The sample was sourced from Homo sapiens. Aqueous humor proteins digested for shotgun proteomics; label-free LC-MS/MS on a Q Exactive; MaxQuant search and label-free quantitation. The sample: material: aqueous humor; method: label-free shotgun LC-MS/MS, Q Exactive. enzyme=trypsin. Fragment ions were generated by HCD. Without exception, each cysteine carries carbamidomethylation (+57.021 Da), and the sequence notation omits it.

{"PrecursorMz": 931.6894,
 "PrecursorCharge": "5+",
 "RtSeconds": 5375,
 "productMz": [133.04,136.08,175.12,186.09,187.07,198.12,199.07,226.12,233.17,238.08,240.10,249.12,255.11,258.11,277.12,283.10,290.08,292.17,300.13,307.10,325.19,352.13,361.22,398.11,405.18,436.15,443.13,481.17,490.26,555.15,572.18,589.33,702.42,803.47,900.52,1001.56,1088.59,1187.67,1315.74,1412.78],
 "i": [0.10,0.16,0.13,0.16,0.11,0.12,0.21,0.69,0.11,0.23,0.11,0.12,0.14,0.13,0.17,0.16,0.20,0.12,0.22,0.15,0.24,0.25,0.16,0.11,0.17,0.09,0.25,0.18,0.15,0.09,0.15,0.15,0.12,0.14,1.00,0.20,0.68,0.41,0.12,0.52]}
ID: (+42.01)-QNCELFEQLGEYKFQNALLVRYTKKVPQVSTPTLVEVSR, 0.90
Molecular formula: C209H333N55O63S
Theoretical neutral mass: 4653.4265 Da
Mass error: -3.4 ppm
Share of listed intensity explained: 72%
Taxon: Homo sapiens
Precursor neutral mass: 4653.411 Da
Order taken from the database: Q1-V26, P27-Q28, V37-S38
Peak annotations: imm C(cam) 133.04; imm Y 136.08; y1 175.12; int. NA 186.09; int. GE 187.07; int. PQ-CO 198.12; int. PQ 226.12; int. EQ-H2O 240.10; int. FE-CO 249.12; int. EQ 258.11; int. FE 277.12; int. CE 290.08; int. YK 292.17; int. VPQ 325.19; y3 361.22; int. FEQ 405.18; y4 490.26; y5 589.33; y6 702.42; y7 803.47; y8 900.52; y9 1001.56; y10 1088.59; y11 1187.67; y13 1412.78